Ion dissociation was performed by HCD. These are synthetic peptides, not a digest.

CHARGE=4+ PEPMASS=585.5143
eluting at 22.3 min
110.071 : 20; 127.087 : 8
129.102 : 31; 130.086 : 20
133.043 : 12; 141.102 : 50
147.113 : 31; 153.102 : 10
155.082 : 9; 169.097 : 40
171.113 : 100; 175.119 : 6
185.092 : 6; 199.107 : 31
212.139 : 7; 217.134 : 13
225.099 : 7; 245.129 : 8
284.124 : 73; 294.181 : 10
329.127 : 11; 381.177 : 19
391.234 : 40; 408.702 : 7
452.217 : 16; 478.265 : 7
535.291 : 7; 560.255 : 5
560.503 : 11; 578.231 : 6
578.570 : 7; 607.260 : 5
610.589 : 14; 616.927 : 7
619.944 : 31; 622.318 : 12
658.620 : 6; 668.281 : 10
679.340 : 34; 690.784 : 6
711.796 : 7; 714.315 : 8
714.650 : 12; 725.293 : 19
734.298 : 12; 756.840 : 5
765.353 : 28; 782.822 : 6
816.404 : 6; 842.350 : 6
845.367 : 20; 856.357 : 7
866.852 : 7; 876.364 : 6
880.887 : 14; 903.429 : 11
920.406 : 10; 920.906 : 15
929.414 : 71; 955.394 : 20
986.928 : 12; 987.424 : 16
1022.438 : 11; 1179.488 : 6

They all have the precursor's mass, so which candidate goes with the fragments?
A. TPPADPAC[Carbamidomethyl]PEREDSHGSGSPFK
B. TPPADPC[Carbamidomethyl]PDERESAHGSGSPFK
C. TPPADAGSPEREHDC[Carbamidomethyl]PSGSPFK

A, that is, TPPADPAC[Carbamidomethyl]PEREDSHGSGSPFK.

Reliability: confident, 99%
Labelled peaks: 110.07 imm(H), 129.10 y1-H2O, 130.09 y1-NH3, 133.04 imm(C(cam)), 141.10 internal-PA-CO, 147.11 y1, 169.10 internal-PA, 171.11 a2, 185.09 internal-SP, 199.11 b2, 217.13 internal-PF-CO, 225.10 internal-SH, 245.13 internal-PF, 284.12 internal-PAD, 294.18 y2, 329.13 internal-PAC[Carbamidomethyl], 381.18 internal-PPAD, 391.23 y3, 408.70 y8++, 452.22 y9++, 478.27 y4, 535.29 y5, 560.26 y21++++, 560.50 y21++++ isotope, 619.94 y17+++, 622.32 y6, 679.34 y7, 714.32 y20+++, 714.65 y20+++ isotope, 756.84 y14-NH3++, 765.35 y14++, 816.40 y8, 845.37 y15++, 880.89 y16++, 903.43 y9, 920.41 y17-H2O++, 920.91 y17-NH3++, 929.41 y17++, 986.93 y18++, 987.42 y18++ isotope, 1022.44 y19++